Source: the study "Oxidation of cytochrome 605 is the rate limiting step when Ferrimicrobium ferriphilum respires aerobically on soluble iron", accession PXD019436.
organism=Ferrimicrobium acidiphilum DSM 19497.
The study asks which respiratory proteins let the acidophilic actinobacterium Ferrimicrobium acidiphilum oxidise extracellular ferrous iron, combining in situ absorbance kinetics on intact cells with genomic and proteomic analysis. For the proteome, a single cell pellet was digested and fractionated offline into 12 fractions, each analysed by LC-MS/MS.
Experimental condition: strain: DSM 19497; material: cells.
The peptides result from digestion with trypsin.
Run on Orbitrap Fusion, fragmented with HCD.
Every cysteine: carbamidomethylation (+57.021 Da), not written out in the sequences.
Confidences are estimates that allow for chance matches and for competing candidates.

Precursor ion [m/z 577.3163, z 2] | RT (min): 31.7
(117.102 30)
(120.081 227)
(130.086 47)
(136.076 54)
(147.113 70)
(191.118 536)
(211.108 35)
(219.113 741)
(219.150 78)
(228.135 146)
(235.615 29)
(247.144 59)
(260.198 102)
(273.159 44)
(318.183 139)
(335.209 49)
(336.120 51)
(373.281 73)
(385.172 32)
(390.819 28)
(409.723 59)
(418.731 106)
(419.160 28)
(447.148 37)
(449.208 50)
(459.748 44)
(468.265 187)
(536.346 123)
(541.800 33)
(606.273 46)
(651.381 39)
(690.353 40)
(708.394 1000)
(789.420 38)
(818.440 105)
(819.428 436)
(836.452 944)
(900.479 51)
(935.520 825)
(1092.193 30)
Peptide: AFVQGDYLLK
Confidence: very high, 99%
Runners-up: none in contention
Calculated monoisotopic mass: 1152.6179 Da; Bonds covered: 8 of 9; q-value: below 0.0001; Protein match: N,N-dimethylformamidase beta subunit-like C-terminal domain-containing protein (FEAC_25180, A0A0D8FRJ6); Location: 179-188; Organism: Ferrimicrobium acidiphilum
Peak labels: 708.39 [y6]; 836.45 [y7]; 935.52 [y8]; 219.11 [b2]; 191.12 [a2]; 819.43 [y7-NH3]; 120.08 [Imm-F]; 468.27 [y8 2+]; 228.14 [int. VQ]; 318.18 [b3]; 536.35 [y4]; 418.73 [y7 2+]; 818.44 [y7-H2O]; 260.20 [y2]; 219.15 [int. FV-CO]; 373.28 [y3]; 147.11 [y1]; 409.72 [y7-H2O 2+]; 247.14 [int. FV]; 136.08 [Imm-Y]; 336.12 [int. GDY]; 449.21 [int. GDYL]; 130.09 [y1-NH3]; 459.75 [y8-NH3 2+]; 541.80 [y9 2+]